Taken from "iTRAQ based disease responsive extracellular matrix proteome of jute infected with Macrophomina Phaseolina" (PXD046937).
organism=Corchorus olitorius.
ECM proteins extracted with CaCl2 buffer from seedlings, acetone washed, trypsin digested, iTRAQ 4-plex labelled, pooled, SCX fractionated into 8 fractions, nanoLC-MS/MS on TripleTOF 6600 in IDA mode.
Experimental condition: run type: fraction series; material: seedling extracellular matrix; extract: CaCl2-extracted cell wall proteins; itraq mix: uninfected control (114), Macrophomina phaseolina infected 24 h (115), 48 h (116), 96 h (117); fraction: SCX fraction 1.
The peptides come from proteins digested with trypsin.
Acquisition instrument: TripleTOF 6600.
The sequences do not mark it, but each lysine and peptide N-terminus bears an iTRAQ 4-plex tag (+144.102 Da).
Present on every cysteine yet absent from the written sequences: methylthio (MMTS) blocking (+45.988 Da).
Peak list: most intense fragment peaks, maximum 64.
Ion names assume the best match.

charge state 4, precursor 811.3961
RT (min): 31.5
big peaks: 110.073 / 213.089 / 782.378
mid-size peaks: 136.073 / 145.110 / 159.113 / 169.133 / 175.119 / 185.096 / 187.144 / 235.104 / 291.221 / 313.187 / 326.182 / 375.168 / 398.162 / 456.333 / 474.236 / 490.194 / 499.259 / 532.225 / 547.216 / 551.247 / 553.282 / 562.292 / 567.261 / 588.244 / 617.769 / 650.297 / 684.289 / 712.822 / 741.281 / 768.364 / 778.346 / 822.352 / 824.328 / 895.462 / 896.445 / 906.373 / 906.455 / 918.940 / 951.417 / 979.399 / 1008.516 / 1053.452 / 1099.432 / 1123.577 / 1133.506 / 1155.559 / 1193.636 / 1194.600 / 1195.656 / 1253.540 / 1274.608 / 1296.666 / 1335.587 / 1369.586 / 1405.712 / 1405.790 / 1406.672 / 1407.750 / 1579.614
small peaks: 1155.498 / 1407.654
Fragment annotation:
y1 +R: 175.119
y6: 562.292
y8 +GY: 782.378
y9 +L: 895.462
y12 +ANL: 1193.636
y14 +PD: 1405.712
b2 +DD: 375.168
b3 +D: 490.194
b4 +G: 547.216
b6 +HG: 741.281
b8 +TH: 979.399
b13²⁺: 712.822
y5-NH3: 474.236
y11-NH3²⁺: 553.282
y24-H2O²⁺: 1123.577
b7-H2O: 824.328
b11-H2O²⁺: 617.769
b12-H2O: 1335.587
imm. H: 110.073
intact tag: 145.110
Suggested sequence: DDDGHGTHTATTAAGSVVPDANLLGYASGTAR
Match confidence: fairly confident
Molecular formula: C132[13C]3H212N41[15N]O51
Calculated monoisotopic mass: 3241.5358 Da
Mass error: +6.0 ppm
Intensity explained: 39%
Cleavages seen: 12 of 31
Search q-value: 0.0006
Precursor neutral mass: 3241.555 Da